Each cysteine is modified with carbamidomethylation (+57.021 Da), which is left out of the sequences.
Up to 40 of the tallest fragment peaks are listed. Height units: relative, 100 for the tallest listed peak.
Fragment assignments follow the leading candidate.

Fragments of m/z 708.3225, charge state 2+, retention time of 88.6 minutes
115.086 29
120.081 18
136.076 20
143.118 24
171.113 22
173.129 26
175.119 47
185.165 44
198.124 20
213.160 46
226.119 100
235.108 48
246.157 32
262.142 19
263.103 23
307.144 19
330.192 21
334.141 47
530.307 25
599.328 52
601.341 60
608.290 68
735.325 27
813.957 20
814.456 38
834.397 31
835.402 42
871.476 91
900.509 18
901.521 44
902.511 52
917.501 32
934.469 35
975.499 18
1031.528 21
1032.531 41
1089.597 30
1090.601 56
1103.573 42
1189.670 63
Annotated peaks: y2 307.144, y5 608.290, b2 171.113, a2 143.118, imm(F) 120.081, imm(Y) 136.076
Candidate sequences:
- GIMYEDVPGFCK [90%]
Modified residues: only the fixed ones
Precursor error: +3.1 ppm
Backbone bonds with an ion: 3 of 11
Taxon: Mycobacterium tuberculosis
Neutral mass: 1414.630 Da
Order not shown by the fragments: G1-I2, M3-V7, P8-F10, C11-K12

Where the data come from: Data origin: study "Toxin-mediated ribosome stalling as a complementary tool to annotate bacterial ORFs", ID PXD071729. Origin (species): Mycobacterium tuberculosis H37Rv. The digest was prepared with trypsin. The data come from Orbitrap Eclipse.